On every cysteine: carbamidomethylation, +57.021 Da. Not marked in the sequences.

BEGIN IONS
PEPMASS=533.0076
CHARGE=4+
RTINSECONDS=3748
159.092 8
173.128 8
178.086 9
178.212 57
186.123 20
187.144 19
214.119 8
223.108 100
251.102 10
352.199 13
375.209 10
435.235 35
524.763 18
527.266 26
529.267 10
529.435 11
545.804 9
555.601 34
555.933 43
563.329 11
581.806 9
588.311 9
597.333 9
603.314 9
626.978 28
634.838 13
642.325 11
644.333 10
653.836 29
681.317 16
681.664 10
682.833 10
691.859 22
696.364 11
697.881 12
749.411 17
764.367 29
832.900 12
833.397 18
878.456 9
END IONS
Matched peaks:
159.092	W immonium
223.108	a2
251.102	b2
352.199	int. TIH
375.209	y5++
435.235	y3
555.601	y13+++
555.933	y13+++ 13C
563.329	y4
581.806	y9++
626.978	y15+++
682.833	y11++
749.411	y5
764.367	y12++
832.900	y13++
833.397	y13++ 13C
878.456	y6
Top candidate: SYTIHYSDQGVEWKPYR, confident
Chemical formula: C98H137N25O29
Calculated mass: 2128.0014 Da
Share of listed intensity explained: 53%
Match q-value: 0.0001
Residues the ladder does not order: S1-Y2, T3-I4, S7-D8, Q9-V11, P15-R17

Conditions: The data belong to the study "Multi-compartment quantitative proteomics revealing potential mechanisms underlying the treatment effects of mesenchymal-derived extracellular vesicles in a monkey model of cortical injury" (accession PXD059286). Biological source: Macaca mulatta. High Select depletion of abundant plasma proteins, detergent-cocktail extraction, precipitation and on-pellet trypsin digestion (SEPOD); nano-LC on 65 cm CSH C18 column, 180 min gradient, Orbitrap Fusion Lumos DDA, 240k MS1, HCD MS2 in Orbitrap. Recorded for this sample: material: depleted plasma; health: cortical injury of primary motor cortex; time: 14 days after injury (before second infusion). Proteins were subjected to digestion with trypsin. Acquisition details: instrument Orbitrap Fusion Lumos, fragmentation HCD.